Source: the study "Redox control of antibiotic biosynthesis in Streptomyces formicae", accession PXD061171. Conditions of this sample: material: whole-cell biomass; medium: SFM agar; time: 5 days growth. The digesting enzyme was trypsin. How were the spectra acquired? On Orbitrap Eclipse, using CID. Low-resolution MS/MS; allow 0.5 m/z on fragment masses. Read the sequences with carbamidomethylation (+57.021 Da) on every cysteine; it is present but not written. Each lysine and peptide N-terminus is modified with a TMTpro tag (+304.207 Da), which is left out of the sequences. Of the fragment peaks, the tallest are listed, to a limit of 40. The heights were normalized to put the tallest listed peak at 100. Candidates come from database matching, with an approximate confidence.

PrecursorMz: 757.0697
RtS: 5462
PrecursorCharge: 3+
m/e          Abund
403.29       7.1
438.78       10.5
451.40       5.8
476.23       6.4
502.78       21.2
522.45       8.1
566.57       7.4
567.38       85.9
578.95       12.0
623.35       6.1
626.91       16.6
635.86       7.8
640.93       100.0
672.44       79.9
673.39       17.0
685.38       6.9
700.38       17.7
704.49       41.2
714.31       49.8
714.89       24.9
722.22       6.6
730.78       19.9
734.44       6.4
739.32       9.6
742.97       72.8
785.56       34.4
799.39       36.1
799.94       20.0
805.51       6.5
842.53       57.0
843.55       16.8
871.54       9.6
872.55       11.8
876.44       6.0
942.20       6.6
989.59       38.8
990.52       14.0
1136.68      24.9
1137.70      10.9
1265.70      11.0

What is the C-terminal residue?
R (arginine).

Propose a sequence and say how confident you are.
SHFEAQEFFGLPVTSLR, probability 0.99

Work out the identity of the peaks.
* 476.23 = y4
* 672.44 = y6
* 785.56 = y7
* 842.53 = y8
* 989.59 = y9
* 1136.68 = y10
* 1265.70 = y11
* 626.91 = y16+++
* 805.51 = b4
* 403.29 = b4++
* 876.44 = b5
* 438.78 = b5++
* 502.78 = b6++
* 567.38 = b7++
* 640.93 = b8++
* 714.31 = b9++
* 742.97 = b10++
* 799.39 = b11++
* 673.39 = y6 isotope
* 843.55 = y8 isotope
* 990.52 = y9 isotope
* 1137.70 = y10 isotope